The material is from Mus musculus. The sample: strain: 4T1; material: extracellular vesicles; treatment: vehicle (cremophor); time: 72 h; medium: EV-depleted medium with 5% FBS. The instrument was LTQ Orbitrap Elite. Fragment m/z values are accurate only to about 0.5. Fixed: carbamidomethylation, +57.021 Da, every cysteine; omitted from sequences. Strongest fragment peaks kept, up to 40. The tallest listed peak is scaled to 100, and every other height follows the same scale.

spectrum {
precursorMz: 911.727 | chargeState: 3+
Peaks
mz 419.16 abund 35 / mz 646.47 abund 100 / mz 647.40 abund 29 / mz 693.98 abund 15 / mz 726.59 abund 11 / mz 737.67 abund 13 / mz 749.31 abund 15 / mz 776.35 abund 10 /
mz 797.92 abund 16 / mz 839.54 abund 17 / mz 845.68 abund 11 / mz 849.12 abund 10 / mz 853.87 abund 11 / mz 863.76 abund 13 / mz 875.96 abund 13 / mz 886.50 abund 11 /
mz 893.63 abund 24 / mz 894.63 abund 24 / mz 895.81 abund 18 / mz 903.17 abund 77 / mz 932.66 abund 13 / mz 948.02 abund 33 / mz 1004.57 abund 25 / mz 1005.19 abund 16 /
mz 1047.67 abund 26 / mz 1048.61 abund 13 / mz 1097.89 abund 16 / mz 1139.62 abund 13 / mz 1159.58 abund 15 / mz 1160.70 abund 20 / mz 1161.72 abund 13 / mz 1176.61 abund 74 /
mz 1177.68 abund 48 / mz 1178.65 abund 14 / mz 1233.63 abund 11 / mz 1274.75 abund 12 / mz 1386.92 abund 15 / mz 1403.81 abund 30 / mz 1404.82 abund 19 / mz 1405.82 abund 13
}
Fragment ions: none made
Best hit: unidentified
Measured neutral mass: 2732.159 Da